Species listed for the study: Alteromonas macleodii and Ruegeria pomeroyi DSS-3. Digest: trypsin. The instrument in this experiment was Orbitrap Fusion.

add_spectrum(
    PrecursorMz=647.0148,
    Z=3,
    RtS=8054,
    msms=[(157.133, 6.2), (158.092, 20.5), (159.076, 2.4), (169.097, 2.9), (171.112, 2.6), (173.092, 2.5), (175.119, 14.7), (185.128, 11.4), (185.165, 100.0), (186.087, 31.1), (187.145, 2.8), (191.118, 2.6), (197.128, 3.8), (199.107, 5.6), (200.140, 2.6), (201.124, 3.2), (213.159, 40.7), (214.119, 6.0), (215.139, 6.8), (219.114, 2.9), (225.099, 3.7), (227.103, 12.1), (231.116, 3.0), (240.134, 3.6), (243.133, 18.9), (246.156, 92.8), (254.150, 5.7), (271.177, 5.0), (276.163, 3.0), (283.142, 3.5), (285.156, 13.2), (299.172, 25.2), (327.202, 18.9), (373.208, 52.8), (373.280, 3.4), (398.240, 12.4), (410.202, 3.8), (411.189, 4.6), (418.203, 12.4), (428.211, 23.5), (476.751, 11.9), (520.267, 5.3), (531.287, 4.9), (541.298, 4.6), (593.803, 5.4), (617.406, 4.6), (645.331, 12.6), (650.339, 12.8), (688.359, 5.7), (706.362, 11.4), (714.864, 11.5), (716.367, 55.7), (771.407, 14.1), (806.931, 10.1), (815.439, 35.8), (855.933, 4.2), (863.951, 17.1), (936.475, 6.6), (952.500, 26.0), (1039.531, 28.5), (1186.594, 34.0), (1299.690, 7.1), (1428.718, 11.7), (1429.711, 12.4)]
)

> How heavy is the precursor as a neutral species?
M = (m/z − 1.00728) × 3 = 1938.023 Da.

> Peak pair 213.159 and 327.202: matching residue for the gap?
It works out to 114.043, which fits asparagine (N) (residue mass 114.043).

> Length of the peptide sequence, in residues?
Its length is 18 residues.

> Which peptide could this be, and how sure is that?
LVNALEIFSHVANLGDAR
Reliability: near certain
Also possible: none found

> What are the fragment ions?
185.165 is a2 | 246.156 is y2 | 716.367 is y7 | 213.159 is b2 | 815.439 is y8 | 1186.594 is y11 | 186.087 is internal NA | 1039.531 is y10 | 952.500 is y9 | 299.172 is internal NAL | 428.211 is internal NALE | 158.092 is y1-NH3 | 243.133 is internal LE | 327.202 is b3 | 863.951 is y16 2+ | 175.119 is y1 | 771.407 is y14 2+ | 285.156 is internal VNA | 650.339 is y12 2+ | 645.331 is y6 | 418.203 is y4 | 398.240 is b4 | 1429.711 is y13 M+1 | 476.751 is y9 2+ | 1428.718 is y13 | 714.864 is y13 2+ | 185.128 is internal AL | 806.931 is y15 2+ | 1299.690 is y12 | 215.139 is internal LE-CO | 157.133 is internal AL-CO | 214.119 is internal VN | 593.803 is y11 2+ | 520.267 is y10 2+ | 531.287 is y5 | 225.099 is internal SH | 171.112 is internal VA

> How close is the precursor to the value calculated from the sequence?
Theory gives m/z 647.0180; the error is then -5.0 ppm.

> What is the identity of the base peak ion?
The ion a2 gives the peak at m/z 185.165; it corresponds to the first 2 residues (LV), charge 1+, minus CO.

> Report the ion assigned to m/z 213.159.
The signal at m/z 213.159 corresponds to b2, namely the first 2 residues (LV), charge 1+.